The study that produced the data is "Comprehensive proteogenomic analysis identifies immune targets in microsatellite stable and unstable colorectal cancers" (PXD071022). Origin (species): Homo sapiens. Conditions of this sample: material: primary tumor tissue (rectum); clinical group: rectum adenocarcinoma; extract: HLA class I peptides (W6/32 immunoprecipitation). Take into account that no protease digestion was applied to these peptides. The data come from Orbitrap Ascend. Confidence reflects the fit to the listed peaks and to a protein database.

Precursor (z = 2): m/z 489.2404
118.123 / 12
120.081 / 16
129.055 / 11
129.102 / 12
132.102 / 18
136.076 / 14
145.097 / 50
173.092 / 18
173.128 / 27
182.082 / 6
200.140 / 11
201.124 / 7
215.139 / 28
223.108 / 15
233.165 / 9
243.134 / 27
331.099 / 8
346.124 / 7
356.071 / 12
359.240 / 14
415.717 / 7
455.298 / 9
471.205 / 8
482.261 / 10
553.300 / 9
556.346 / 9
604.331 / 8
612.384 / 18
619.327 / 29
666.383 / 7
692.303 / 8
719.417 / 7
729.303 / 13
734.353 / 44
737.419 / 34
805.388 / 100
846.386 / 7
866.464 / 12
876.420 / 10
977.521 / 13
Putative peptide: TAADMEARL (prob. 0.99)
Theoretical neutral mass: 976.4648 Da
Precursor mass error: +1.5 ppm
Explained intensity: 43%
Backbone bonds with an ion: 6 of 8
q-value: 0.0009
From protein: Calpain-5 (CAPN5, O15484)
Identified fragments: 132.102 y1 | 359.240 y3 | 619.327 y5 | 734.353 y6 | 805.388 y7 | 876.420 y8 | 173.092 b2 | 846.386 b8 | 145.097 a2